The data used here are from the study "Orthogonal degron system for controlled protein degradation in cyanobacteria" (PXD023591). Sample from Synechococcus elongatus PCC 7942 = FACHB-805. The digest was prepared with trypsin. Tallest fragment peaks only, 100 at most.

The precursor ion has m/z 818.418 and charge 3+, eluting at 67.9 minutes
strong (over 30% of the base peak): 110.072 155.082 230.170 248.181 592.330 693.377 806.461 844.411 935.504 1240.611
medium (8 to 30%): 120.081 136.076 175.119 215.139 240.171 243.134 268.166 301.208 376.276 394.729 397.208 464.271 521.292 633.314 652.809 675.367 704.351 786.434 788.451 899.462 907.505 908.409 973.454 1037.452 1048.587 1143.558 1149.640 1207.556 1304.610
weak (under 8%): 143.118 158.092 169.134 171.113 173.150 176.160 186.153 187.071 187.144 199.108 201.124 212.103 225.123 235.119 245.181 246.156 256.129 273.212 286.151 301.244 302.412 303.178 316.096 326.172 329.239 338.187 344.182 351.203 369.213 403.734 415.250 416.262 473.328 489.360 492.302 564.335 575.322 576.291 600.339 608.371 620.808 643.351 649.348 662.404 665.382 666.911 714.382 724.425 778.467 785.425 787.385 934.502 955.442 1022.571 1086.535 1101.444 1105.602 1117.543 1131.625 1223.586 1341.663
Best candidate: [TMT6plex]-AYGATLELTPGIEGM[Oxidation]AGC[Carbamidomethyl]IQR
Probability correct: 0.99
Modifications: a TMT 6/10/11-plex tag on the N-terminus, oxidation on M15 and carbamidomethylation on C18
Formula: C102[13C]4H174N27[15N]O34S2
Intensity explained: 64%
Source protein: Cysteine synthase (Synpcc7942_1466, Q31N73)
Protein's organism: Synechococcus elongatus
Fragment matches:
136.076,Y immonium
158.092,y1-NH3
175.119,y1
230.170,cleaved tag
256.129,int(TPG)
268.166,int(PGI)
273.212,a1
286.151,y2-NH3
301.208,b1
303.178,y2
326.172,int(TLE-H2O)
344.182,int(TLE)
369.213,int(LTPG)
397.208,int(PGIE)
416.262,y3
464.271,b2
521.292,b3
564.335,a4
576.291,y4
592.330,b4
620.808,y12-CH4SO 2+
633.314,y5
652.809,y12 2+
665.382,a5
675.367,b5-H2O
693.377,b5
704.351,y6
778.467,a6
787.385,y7-CH4SO
788.451,b6-H2O
806.461,b6
844.411,y8-CH4SO
907.505,a7
908.409,y8
935.504,b7
973.454,y9-CH4SO
1037.452,y9
1048.587,b8
1086.535,y10-CH4SO
1131.625,b9-H2O
1143.558,y11-CH4SO
1149.640,b9
1207.556,y11
1240.611,y12-CH4SO
1304.610,y12
1341.663,y13-CH4SO